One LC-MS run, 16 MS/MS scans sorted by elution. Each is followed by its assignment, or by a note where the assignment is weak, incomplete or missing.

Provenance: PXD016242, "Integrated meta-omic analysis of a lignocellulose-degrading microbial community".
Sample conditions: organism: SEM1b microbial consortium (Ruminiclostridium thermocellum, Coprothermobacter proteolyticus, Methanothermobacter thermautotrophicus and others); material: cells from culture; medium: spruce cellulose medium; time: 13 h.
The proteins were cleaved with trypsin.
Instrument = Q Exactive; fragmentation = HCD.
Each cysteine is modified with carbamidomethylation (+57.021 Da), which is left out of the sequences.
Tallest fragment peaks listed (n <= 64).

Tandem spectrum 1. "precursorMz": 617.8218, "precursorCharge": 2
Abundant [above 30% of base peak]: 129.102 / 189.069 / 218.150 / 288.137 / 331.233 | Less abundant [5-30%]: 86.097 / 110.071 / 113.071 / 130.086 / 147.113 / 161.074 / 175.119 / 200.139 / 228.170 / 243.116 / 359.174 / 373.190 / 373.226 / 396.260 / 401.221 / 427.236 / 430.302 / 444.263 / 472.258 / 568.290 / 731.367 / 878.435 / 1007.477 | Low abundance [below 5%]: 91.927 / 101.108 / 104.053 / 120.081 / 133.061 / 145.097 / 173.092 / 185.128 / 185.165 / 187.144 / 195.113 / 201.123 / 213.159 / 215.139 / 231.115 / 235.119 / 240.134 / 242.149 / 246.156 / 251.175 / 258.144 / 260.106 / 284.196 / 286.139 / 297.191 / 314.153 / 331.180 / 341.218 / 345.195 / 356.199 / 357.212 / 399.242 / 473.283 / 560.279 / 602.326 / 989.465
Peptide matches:
1) VKEFEENLAR - highly likely, 90%
Elemental formula: C54H87N15O18
Intensity explained: 15%
Stretches of unproven order: N7-L8
Peak assignments: 175.12 y1, 246.16 y2, 473.28 y4, 602.33 y5, 731.37 y6, 878.44 y7, 1007.48 y8, 568.29 y9^2, 228.17 b2, 357.21 b3, 989.47 y8-18, 86.10 immonium L/I, 101.11 immonium K, 120.08 immonium F

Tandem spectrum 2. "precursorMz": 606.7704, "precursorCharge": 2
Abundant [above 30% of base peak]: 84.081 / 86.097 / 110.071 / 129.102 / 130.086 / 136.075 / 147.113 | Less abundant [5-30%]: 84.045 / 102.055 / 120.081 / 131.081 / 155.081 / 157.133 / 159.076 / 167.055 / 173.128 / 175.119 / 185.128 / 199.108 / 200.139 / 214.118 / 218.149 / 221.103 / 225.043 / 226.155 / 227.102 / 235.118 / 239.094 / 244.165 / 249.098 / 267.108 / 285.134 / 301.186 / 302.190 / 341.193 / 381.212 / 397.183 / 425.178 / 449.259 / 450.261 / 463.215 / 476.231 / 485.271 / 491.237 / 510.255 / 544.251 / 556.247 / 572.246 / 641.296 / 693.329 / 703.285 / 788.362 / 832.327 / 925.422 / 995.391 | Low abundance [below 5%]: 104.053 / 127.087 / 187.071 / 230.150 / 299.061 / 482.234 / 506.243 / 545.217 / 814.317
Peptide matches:
1) TGEHFMEYAK - almost certain, 99%
Elemental formula: C54H77N13O17S
Intensity explained: 70%
Stretches of unproven order: none
Peak assignments: 147.11 y1, 218.15 y2, 381.21 y3, 510.26 y4, 641.30 y5, 788.36 y6, 925.42 y7, 463.22 y7^2, 556.25 y9^2, 159.08 b2, 425.18 b4, 572.25 b5, 703.29 b6, 832.33 b7, 995.39 b8, 129.10 y1-18, 130.09 y1-17, 200.14 y2-18, 814.32 b7-18, 131.08 a2, 397.18 a4, 544.25 a5, 187.07 internal-GE, 249.10 internal-EH-18, 267.11 internal-EH, 285.13 internal-HF, 545.22 internal-EHFM, 84.05 immonium E-18, 84.08 immonium K-17, 102.06 immonium E, 104.05 immonium M, 110.07 immonium H, 120.08 immonium F, 136.08 immonium Y

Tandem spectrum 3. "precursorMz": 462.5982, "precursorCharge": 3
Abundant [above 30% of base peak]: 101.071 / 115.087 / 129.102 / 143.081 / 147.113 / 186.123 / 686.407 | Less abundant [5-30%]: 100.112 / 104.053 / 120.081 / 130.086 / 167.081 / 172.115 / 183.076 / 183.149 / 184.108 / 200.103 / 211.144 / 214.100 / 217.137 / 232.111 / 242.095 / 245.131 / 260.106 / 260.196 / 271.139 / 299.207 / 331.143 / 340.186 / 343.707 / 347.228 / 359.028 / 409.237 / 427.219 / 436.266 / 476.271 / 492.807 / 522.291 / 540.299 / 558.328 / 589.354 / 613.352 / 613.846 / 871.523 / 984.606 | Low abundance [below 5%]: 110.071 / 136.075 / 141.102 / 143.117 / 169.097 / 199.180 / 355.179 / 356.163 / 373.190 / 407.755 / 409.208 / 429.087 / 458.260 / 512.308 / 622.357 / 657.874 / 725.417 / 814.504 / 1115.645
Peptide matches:
1) AAQMLGKPIESLK - almost certain, 99%
Elemental formula: C61H108N16O18S
Intensity explained: 82%
Stretches of unproven order: none
Peak assignments: 147.11 y1, 260.20 y2, 347.23 y3, 476.27 y4, 589.35 y5, 686.41 y6, 343.71 y6^2, 814.50 y7, 407.76 y7^2, 871.52 y8, 436.27 y8^2, 984.61 y9, 492.81 y9^2, 1115.65 y10, 558.33 y10^2, 622.36 y11^2, 657.87 y12^2, 143.08 b2, 271.14 b3, 129.10 y1-18, 130.09 y1-17, 458.26 y4-18, 613.35 y11-18^2, 613.85 y11-17^2, 115.09 a2, 183.15 internal-PI-28, 186.12 internal-GK, 200.10 internal-AQ, 211.14 internal-PI, 217.14 internal-ML-28, 232.11 internal-QM-28, 245.13 internal-ML, 260.11 internal-QM, 299.21 internal-LGK, 331.14 internal-AQM, 340.19 internal-PIE, 373.19 internal-QML, 427.22 internal-PIES, 540.30 internal-PIESL, 101.07 immonium Q, 104.05 immonium M

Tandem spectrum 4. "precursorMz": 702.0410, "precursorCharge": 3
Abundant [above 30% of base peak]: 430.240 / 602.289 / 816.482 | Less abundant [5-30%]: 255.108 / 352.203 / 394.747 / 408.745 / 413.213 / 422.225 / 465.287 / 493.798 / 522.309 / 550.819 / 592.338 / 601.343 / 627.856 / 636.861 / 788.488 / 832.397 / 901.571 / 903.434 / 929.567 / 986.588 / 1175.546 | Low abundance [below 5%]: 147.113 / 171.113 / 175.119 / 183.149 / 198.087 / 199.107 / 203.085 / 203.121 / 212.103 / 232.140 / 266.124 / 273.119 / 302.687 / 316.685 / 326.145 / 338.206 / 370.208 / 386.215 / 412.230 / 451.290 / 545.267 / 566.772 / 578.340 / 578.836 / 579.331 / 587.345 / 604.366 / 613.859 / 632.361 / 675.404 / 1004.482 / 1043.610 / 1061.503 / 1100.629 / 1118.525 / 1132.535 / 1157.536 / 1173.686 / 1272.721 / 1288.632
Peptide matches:
1) AGHRPIALIGGGTAMVGDPTGR - almost certain, 99%
Elemental formula: C89H150N30O27S
Intensity explained: 87%
Stretches of unproven order: A1-H3, P5-I6, M15-V16, P19-T20
Peak assignments: 175.12 y1, 232.14 y2, 430.24 y4, 545.27 y5, 602.29 y6, 832.40 y8, 903.43 y9, 1004.48 y10, 1061.50 y11, 1118.53 y12, 1175.55 y13, 1288.63 y14, 266.12 b3, 422.23 b4, 632.36 b6, 316.69 b6^2, 352.20 b7^2, 816.48 b8, 408.75 b8^2, 929.57 b9, 465.29 b9^2, 986.59 b10, 493.80 b10^2, 1043.61 b11, 522.31 b11^2, 1100.63 b12, 550.82 b12^2, 601.34 b13^2, 1272.72 b14, 636.86 b14^2, 412.23 y4-18, 413.21 y4-17, 1157.54 y13-18, 592.34 b13-18^2, 627.86 b14-18^2, 604.37 a6, 788.49 a8, 901.57 a9, 171.11 internal-IG, 199.11 internal-PT, 203.09 internal-AM, 273.12 internal-GGGT

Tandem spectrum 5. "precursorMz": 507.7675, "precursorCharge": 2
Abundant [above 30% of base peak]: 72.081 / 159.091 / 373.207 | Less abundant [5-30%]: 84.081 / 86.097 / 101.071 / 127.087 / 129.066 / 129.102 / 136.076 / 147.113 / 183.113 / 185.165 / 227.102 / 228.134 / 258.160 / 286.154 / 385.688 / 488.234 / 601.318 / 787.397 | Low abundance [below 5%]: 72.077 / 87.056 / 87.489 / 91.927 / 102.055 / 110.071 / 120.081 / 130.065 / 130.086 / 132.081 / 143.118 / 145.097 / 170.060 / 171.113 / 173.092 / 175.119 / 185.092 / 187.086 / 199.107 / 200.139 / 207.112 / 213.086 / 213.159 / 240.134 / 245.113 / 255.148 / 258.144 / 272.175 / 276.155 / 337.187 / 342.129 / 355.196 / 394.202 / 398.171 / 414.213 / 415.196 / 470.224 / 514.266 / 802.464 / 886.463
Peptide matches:
1) GAVWLDPEK - almost certain, 99%
Elemental formula: C47H71N11O14
Intensity explained: 84%
Stretches of unproven order: G1-A2
Peak assignments: 147.11 y1, 276.16 y2, 373.21 y3, 488.23 y4, 601.32 y5, 787.40 y6, 394.20 y6^2, 886.46 y7, 129.07 b2, 228.13 b3, 414.21 b4, 129.10 y1-18, 130.09 y1-17, 258.14 y2-18, 355.20 y3-18, 470.22 y4-18, 385.69 y6-17^2, 101.07 a2, 200.14 a3, 143.12 internal-AV-28, 171.11 internal-AV, 185.09 internal-DP-28, 199.11 internal-PE-28, 213.09 internal-DP, 227.10 internal-PE, 258.16 internal-VW-28, 286.15 internal-VW, 342.13 internal-DPE, 415.20 internal-WLD, 514.27 internal-VWLD, 72.08 immonium V, 84.08 immonium K-17, 86.10 immonium L/I, 102.06 immonium E, 159.09 immonium W

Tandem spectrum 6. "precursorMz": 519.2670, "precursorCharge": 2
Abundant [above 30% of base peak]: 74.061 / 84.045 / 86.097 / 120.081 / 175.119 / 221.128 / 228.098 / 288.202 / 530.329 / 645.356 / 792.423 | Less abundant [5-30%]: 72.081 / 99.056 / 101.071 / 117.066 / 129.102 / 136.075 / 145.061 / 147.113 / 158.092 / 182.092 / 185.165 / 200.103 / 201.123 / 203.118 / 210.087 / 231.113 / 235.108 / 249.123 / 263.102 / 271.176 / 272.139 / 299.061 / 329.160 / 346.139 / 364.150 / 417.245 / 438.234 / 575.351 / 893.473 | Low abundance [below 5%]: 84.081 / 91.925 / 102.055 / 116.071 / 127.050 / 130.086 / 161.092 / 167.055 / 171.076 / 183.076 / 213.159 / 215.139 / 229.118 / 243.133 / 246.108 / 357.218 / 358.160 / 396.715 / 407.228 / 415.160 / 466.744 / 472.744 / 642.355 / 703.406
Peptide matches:
1) GSTFDIEIR - almost certain, 99%
Elemental formula: C45H72N12O16
Intensity explained: 80%
Stretches of unproven order: G1-S2
Peak assignments: 175.12 y1, 288.20 y2, 417.25 y3, 530.33 y4, 645.36 y5, 792.42 y6, 396.72 y6^2, 893.47 y7, 145.06 b2, 246.11 b3, 158.09 y1-17, 271.18 y2-17, 438.23 y7-18^2, 127.05 b2-18, 228.10 b3-18, 117.07 a2, 201.12 internal-DI-28, 215.14 internal-IE-28, 221.13 internal-TF-28, 229.12 internal-DI, 231.11 internal-TF-18, 235.11 internal-FD-28, 243.13 internal-IE, 249.12 internal-TF, 263.10 internal-FD, 346.14 internal-TFD-18, 358.16 internal-DIE, 364.15 internal-TFD, 74.06 immonium T, 84.05 immonium E-18, 86.10 immonium L/I, 102.06 immonium E, 120.08 immonium F

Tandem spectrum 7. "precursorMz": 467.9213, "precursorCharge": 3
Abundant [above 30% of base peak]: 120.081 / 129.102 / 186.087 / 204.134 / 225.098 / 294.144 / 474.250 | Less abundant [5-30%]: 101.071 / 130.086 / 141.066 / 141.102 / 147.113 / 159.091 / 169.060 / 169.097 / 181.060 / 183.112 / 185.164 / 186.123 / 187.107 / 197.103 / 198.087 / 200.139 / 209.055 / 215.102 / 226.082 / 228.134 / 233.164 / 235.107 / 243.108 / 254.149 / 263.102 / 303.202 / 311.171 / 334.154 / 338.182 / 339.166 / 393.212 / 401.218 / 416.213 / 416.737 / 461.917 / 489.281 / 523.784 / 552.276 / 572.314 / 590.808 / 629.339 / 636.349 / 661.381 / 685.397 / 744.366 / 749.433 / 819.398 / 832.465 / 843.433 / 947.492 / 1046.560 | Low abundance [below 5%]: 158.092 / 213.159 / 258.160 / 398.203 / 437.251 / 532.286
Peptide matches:
1) QNIVDFLRPDGK - almost certain, 99%
Elemental formula: C62H100N18O19
Intensity explained: 62%
Stretches of unproven order: Q1-N2, P9-D10
Peak assignments: 147.11 y1, 204.13 y2, 416.21 y4, 572.31 y5, 685.40 y6, 832.47 y7, 416.74 y7^2, 947.49 y8, 474.25 y8^2, 1046.56 y9, 523.78 y9^2, 243.11 b2, 129.10 y1-18, 130.09 y1-17, 186.12 y2-18, 187.11 y2-17, 398.20 y4-18, 225.10 b2-18, 226.08 b2-17, 338.18 b3-18, 339.17 b3-17, 437.25 b4-18, 552.28 b5-18, 590.81 b10-18^2, 101.07 a1, 461.92 p-18^3, 185.16 internal-IV-28, 200.14 internal-NI-28, 213.16 internal-IV, 215.10 internal-VD, 228.13 internal-NI, 235.11 internal-DF-28, 263.10 internal-DF, 532.29 internal-DFLR, 120.08 immonium F

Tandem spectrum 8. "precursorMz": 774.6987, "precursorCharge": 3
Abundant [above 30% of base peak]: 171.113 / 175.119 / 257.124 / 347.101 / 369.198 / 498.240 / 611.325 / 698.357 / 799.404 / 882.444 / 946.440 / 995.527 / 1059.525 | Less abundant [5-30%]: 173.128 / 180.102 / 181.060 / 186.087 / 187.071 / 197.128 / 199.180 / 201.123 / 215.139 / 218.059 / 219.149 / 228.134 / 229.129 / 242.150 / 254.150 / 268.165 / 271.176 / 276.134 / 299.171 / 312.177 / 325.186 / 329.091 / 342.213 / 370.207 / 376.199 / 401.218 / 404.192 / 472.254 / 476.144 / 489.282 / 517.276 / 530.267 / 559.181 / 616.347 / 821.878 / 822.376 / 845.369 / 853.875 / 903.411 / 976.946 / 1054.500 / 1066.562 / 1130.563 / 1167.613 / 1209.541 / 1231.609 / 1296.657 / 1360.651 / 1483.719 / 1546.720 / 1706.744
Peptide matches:
1) LGAGAFVCGEETALM[+15.9949]TSIEGHR - almost certain, 99%
Elemental formula: C97H156N28O34S2
Intensity explained: 80%
Stretches of unproven order: L1-G2, G9-E10
Peak assignments: 175.12 y1, 312.18 y2, 369.20 y3, 498.24 y4, 611.33 y5, 698.36 y6, 799.40 y7, 946.44 y8, 1059.53 y9, 530.27 y9^2, 1130.56 y10, 1231.61 y11, 1360.65 y12, 1546.72 y14, 1706.74 y15, 853.88 y15^2, 903.41 y16^2, 976.95 y17^2, 171.11 b2, 242.15 b3, 299.17 b4, 370.21 b5, 517.28 b6, 616.35 b7, 882.44 y8-64, 995.53 y9-64, 1066.56 y10-64, 1167.61 y11-64, 1296.66 y12-64, 821.88 y15-64^2, 845.37 y15-17^2, 271.18 a4, 342.21 a5, 489.28 a6, 173.13 internal-SI-28, 186.09 internal-GAG, 187.07 internal-GE, 201.12 internal-SI, 218.06 internal-CG, 257.12 internal-GAGA, 276.13 internal-GAF, 329.09 internal-CGE-18, 347.10 internal-CGE, 476.14 internal-CGEE, 822.38 y15-64^2 M+1

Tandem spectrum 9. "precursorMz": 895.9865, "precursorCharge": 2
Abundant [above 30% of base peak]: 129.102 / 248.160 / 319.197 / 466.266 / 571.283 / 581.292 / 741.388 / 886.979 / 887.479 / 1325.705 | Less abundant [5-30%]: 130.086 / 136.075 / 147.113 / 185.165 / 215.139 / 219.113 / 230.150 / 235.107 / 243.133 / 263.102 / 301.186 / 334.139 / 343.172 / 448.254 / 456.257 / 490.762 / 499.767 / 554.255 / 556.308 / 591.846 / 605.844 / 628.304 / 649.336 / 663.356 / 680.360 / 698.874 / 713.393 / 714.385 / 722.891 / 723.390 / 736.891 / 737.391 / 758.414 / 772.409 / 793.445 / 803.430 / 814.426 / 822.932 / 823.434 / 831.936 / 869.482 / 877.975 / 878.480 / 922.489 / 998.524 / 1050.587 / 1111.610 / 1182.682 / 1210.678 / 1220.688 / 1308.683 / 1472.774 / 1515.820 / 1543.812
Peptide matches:
1) RGELDGIKELVDFATK - almost certain, 99%
Elemental formula: C79H131N21O26
Intensity explained: 90%
Stretches of unproven order: R1-E3
Peak assignments: 147.11 y1, 248.16 y2, 319.20 y3, 466.27 y4, 581.29 y5, 680.36 y6, 793.45 y7, 922.49 y8, 1050.59 y9, 1220.69 y11, 343.17 b3, 456.26 b4, 571.28 b5, 628.30 b6, 741.39 b7, 869.48 b8, 998.52 b9, 499.77 b9^2, 1111.61 b10, 556.31 b10^2, 1210.68 b11, 605.84 b11^2, 1325.71 b12, 663.36 b12^2, 1472.77 b13, 736.89 b13^2, 1543.81 b14, 772.41 b14^2, 822.93 b15^2, 129.10 y1-18, 130.09 y1-17, 230.15 y2-18, 301.19 y3-18, 448.25 y4-18, 554.26 b5-17, 490.76 b9-18^2, 1308.68 b12-17, 814.43 b15-17^2, 713.39 a7, 1182.68 a11, 1515.82 a14, 886.98 p-18^2, 887.48 p-17^2, 215.14 internal-EL-28, 219.11 internal-FA, 235.11 internal-DF-28, 243.13 internal-EL, 263.10 internal-DF, 334.14 internal-DFA, 737.39 b13^2 M+1, 823.43 b15^2 M+1

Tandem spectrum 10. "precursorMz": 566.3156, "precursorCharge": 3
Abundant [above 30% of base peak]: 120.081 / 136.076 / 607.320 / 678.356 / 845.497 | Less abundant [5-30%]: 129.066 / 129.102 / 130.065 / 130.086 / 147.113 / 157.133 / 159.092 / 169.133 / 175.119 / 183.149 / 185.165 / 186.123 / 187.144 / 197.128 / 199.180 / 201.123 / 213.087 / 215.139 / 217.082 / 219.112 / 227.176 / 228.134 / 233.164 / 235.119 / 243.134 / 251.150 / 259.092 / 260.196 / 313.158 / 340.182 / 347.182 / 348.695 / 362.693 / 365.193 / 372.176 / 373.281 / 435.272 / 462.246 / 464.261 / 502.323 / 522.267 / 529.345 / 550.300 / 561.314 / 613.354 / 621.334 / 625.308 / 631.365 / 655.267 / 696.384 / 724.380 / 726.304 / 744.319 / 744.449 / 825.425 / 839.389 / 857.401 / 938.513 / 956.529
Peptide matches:
1) YPHLNVQTLEELLK - almost certain, 99%
Elemental formula: C78H125N19O23
Intensity explained: 40%
Stretches of unproven order: Y1-N5
Peak assignments: 147.11 y1, 260.20 y2, 373.28 y3, 187.14 y3^2, 502.32 y4, 631.37 y5, 744.45 y6, 845.50 y7, 625.31 b5, 313.16 b5^2, 724.38 b6, 362.69 b6^2, 129.10 y1-18, 130.09 y1-17, 613.35 y5-18, 956.53 y8-17, 696.38 a6, 365.19 internal-HLN, 372.18 internal-LEE, 462.25 internal-PHLN, 464.26 internal-HLNV, 561.31 internal-PHLNV, 136.08 immonium Y

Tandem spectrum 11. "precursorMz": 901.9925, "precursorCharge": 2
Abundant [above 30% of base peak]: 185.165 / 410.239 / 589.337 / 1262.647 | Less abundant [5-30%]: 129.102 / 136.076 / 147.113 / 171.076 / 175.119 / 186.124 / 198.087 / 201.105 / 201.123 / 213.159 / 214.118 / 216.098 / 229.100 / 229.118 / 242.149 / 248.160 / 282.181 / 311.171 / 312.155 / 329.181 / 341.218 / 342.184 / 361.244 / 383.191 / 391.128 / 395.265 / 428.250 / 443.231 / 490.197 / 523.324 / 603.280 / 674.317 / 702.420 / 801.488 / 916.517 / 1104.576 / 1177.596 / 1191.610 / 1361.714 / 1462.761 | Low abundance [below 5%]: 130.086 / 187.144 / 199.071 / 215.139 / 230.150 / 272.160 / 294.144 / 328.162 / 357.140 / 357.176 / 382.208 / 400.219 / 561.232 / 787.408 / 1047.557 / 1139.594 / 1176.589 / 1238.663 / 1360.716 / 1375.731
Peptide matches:
1) VIQSIASGMDVLPMITK - almost certain, 99%
Elemental formula: C79H139N19O24S2
Intensity explained: 80%
Stretches of unproven order: V1-I2, P13-M14
Peak assignments: 147.11 y1, 248.16 y2, 361.24 y3, 589.34 y5, 702.42 y6, 801.49 y7, 916.52 y8, 1047.56 y9, 1104.58 y10, 1191.61 y11, 1262.65 y12, 1375.73 y13, 1462.76 y14, 213.16 b2, 341.22 b3, 428.25 b4, 129.10 y1-18, 130.09 y1-17, 230.15 y2-18, 787.41 y15-17^2, 410.24 b4-18, 523.32 b5-18, 185.17 a2, 187.14 internal-IT-28, 198.09 internal-QS-18, 201.11 internal-PM-28, 201.12 internal-SI, 215.14 internal-IT, 216.10 internal-QS, 229.10 internal-PM, 242.15 internal-IQ, 272.16 internal-SIA, 311.17 internal-IQS-18, 329.18 internal-IQS, 342.18 internal-LPM, 391.13 internal-SGMD, 400.22 internal-QSIA, 443.23 internal-PMIT

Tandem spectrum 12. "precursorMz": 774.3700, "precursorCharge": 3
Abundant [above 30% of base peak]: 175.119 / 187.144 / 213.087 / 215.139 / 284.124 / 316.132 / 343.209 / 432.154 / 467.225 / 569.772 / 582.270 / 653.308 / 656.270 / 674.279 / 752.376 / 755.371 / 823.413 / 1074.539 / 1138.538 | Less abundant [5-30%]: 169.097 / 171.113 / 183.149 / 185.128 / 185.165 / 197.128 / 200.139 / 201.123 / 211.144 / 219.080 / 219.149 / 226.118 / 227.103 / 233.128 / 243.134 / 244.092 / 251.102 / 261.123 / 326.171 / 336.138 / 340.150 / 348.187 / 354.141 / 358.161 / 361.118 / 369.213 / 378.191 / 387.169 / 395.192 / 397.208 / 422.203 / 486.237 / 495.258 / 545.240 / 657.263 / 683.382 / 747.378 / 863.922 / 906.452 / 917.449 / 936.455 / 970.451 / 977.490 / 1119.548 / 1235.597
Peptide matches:
1) EIDMNAIPDALPAM[+15.9949]AVAGCFAK - highly likely, 90%
Elemental formula: C100H161N25O32S3
Intensity explained: 51%
Stretches of unproven order: E1-I2, M4-A6, I7-L11, P12-A13, G18-K22
Peak assignments: 582.27 y5, 653.31 y6, 752.38 y7, 823.41 y8, 970.45 y9, 1138.54 y11, 569.77 y11^2, 243.13 b2, 358.16 b3, 674.28 b6, 200.14 y2-18, 201.12 y2-17, 906.45 y9-64, 977.49 y10-64, 1074.54 y11-64, 340.15 b3-18, 656.27 b6-18, 215.14 a2, 284.12 internal-PDA, 316.13 internal-PAM[+15.9949], 326.17 internal-IPD, 361.12 internal-DMN, 387.17 internal-PAM[+15.9949]A, 397.21 internal-AIPD, 432.15 internal-DMNA, 486.24 internal-PAM[+15.9949]AV

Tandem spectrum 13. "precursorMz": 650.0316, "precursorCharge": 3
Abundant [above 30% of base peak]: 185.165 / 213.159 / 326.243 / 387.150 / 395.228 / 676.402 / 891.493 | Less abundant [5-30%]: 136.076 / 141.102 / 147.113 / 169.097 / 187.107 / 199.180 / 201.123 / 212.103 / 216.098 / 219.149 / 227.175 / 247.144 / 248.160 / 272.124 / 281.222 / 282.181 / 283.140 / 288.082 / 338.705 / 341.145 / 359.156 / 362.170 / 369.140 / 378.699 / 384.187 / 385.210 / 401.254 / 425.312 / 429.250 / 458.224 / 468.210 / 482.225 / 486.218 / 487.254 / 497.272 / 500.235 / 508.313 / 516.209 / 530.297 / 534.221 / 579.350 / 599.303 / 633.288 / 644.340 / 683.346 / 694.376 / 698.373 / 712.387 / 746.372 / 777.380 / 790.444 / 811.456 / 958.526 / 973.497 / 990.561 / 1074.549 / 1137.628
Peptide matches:
1) VLLVGDDVFVTNPAIFTK - almost certain, 99%
Elemental formula: C92H146N20O26
Intensity explained: 82%
Stretches of unproven order: V1-L2, G5-D7
Peak assignments: 147.11 y1, 248.16 y2, 395.23 y3, 508.31 y4, 579.35 y5, 676.40 y6, 338.71 y6^2, 790.44 y7, 891.49 y8, 990.56 y9, 1137.63 y10, 213.16 b2, 326.24 b3, 425.31 b4, 712.39 b7, 811.46 b8, 958.53 b9, 694.38 b7-18, 185.17 a2, 141.10 internal-PA-28, 169.10 internal-PA, 199.18 internal-LL-28, 201.12 internal-VT, 212.10 internal-NP, 216.10 internal-TN, 219.15 internal-VF-28, 227.18 internal-LL, 247.14 internal-VF, 272.12 internal-VGD, 282.18 internal-PAI, 283.14 internal-NPA, 288.08 internal-GDD, 362.17 internal-DVF, 384.19 internal-TNPA, 385.21 internal-LVGD, 387.15 internal-VGDD, 429.25 internal-PAIF, 530.30 internal-PAIFT

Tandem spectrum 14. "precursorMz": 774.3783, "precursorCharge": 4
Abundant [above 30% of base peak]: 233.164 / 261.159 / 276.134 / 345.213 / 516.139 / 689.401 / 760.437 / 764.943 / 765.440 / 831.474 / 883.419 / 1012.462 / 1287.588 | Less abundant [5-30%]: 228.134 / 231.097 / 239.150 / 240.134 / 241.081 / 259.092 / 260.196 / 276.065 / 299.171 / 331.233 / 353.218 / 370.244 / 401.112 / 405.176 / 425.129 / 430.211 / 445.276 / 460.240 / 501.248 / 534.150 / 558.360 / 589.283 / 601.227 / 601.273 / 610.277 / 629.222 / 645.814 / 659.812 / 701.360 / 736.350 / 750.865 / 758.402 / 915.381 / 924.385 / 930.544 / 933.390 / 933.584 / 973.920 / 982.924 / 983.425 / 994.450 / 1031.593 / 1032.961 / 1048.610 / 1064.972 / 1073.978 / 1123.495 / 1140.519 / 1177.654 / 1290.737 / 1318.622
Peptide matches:
1) EECDIPIFHDDQHGTAVVTVAAMINALK - highly likely, 90%
Elemental formula: C134H212N36O44S2
Intensity explained: 35%
Stretches of unproven order: C3-D4, I5-A16, L27-K28
Peak assignments: 260.20 y2, 331.23 y3, 445.28 y4, 558.36 y5, 689.40 y6, 760.44 y7, 831.47 y8, 930.54 y9, 1031.59 y10, 259.09 b2, 534.15 b4, 933.39 b16^2, 982.92 b17^2, 241.08 b2-18, 401.11 b3-18, 516.14 b4-18, 629.22 b5-18, 1123.50 b9-18, 924.39 b16-18^2, 973.92 b17-18^2, 1073.98 b19-18^2, 231.10 a2, 299.17 internal-INA, 430.21 internal-AMIN, 983.43 b17^2 M+1

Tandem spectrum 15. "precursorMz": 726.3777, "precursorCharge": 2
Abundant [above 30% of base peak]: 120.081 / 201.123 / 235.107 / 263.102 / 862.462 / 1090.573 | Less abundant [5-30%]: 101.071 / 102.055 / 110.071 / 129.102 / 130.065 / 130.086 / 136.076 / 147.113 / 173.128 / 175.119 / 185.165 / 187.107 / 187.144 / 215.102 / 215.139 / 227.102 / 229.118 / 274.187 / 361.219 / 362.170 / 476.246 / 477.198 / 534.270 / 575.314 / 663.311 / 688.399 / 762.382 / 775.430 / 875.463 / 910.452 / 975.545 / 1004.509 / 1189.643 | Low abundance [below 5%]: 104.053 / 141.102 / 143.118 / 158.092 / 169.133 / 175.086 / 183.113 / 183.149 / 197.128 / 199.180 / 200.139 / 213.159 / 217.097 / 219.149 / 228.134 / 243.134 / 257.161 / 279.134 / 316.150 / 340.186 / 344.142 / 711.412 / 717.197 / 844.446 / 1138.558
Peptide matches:
1) DFVDISSIVDSVR - highly likely, 90%
Elemental formula: C63H102N16O23
Intensity explained: 75%
Stretches of unproven order: D1-F2
Peak assignments: 175.12 y1, 274.19 y2, 361.22 y3, 476.25 y4, 575.31 y5, 688.40 y6, 775.43 y7, 862.46 y8, 975.55 y9, 1090.57 y10, 1189.64 y11, 263.10 b2, 362.17 b3, 477.20 b4, 158.09 y1-17, 257.16 y2-17, 844.45 y8-18, 235.11 a2, 173.13 internal-IS-28, 183.11 internal-IS-18, 185.17 internal-IV-28, 187.11 internal-SV, 201.12 internal-IS, 213.16 internal-IV, 215.10 internal-VD, 229.12 internal-DI, 316.15 internal-DIS, 120.08 immonium F

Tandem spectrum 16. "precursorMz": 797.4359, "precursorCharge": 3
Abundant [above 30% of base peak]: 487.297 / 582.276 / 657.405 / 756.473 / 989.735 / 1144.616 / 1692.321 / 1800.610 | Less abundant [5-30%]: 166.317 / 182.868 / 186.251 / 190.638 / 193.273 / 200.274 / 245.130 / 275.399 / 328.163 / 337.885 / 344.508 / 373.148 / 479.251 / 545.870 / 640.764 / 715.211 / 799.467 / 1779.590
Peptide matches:
1) MIDM[+15.9949]GIEPFLLSSALVGLIAQR - about even, 55%
Peak assignments: 487.30 y4, 657.41 y6, 756.47 y7, 245.13 b2